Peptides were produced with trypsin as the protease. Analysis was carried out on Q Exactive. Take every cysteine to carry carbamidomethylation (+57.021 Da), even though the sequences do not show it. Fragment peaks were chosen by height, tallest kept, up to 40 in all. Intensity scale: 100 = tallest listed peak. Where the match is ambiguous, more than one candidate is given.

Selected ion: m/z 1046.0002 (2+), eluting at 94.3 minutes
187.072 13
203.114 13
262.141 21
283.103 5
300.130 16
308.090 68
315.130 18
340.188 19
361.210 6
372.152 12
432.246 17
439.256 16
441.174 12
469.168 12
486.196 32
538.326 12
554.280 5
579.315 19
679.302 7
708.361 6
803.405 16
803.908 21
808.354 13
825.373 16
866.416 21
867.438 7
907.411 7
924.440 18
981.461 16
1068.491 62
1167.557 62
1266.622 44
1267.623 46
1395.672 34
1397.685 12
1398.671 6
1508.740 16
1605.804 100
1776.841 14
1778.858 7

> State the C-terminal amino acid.
Lysine, written K.

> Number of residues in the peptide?
20 residues long.

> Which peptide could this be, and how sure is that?
* DAQGNPLEVVSDSAEFAVDK	almost certain

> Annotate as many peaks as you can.
187.072 -> b2 | 262.141 -> y2 | 300.130 -> internal QGN | 315.130 -> b3 | 340.188 -> internal PLE | 361.210 -> y3 | 372.152 -> b4 | 432.246 -> y4 | 439.256 -> internal PLEV | 469.168 -> b5-NH3 | 486.196 -> b5 | 538.326 -> internal PLEVV | 579.315 -> y5 | 679.302 -> b7-NH3 | 708.361 -> y6 | 803.405 -> y15(2+) | 803.908 -> y15(2+) iso1 | 808.354 -> b8-NH3 | 825.373 -> b8 | 866.416 -> y8 | 907.411 -> b9-NH3 | 924.440 -> b9 | 981.461 -> y9 | 1068.491 -> y10 | 1167.557 -> y11 | 1266.622 -> y12 | 1267.623 -> y12 iso1 | 1395.672 -> y13 | 1508.740 -> y14 | 1605.804 -> y15

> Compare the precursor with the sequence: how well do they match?
Against the calculated m/z of 1045.9975, the error is +2.6 ppm.